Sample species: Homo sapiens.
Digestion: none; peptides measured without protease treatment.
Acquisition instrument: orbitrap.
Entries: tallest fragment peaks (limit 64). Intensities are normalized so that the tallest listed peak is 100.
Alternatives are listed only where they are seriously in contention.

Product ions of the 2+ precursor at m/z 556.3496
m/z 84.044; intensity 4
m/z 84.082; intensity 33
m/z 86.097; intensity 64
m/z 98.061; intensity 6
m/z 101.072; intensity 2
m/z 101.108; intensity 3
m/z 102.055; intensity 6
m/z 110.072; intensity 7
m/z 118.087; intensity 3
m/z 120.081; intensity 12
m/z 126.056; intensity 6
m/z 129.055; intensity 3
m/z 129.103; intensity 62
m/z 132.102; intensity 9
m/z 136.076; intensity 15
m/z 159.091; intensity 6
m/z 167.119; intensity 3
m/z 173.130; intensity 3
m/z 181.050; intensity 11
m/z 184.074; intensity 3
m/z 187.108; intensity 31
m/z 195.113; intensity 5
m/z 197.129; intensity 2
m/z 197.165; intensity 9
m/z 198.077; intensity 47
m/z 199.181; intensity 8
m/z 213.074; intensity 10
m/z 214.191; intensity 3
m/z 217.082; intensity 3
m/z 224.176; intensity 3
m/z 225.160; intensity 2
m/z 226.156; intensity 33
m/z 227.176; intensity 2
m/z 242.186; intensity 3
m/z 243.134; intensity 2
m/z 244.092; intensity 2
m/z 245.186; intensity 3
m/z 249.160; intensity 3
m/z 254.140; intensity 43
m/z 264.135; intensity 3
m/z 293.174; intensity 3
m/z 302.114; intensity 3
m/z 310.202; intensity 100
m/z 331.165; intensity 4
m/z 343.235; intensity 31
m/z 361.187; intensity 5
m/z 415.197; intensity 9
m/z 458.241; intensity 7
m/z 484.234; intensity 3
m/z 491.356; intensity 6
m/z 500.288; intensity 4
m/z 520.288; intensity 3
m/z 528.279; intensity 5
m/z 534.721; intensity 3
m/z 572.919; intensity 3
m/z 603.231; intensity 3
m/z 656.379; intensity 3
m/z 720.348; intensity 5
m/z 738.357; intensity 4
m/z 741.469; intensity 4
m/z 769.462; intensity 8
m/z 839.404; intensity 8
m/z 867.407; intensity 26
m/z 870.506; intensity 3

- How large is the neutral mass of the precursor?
  1110.685 Da, found by subtracting 1.00728 from the m/z and multiplying the difference by 2.

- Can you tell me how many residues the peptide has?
  It contains 9 residues.

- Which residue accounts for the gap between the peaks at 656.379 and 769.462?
  Taking the difference yields 113.083, in agreement with leucine or isoleucine (L/I), residue mass 113.084.

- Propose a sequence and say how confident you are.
  1. KIIDWIPKV	0.85
2. none of these	0.15

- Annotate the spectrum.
  84.08 is imm. K-NH3, 86.10 is imm. L/I, 101.11 is a1, 118.09 is y1, 159.09 is imm. W, 214.19 is a2, 224.18 is b2-H2O, 225.16 is b2-NH3, 242.19 is b2, 343.24 is y3, 656.38 is b5, 741.47 is a6, 769.46 is b6, 870.51 is y7

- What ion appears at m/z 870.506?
  m/z 870.506 is labelled y7, which refers to the last 7 residues (IDWIPKV), charge 1+.

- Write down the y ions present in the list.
  y1, y3 and y7.

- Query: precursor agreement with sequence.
  The computed m/z is 556.3473; the error is therefore +4.1 ppm.

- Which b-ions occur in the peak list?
  b2, b5 and b6.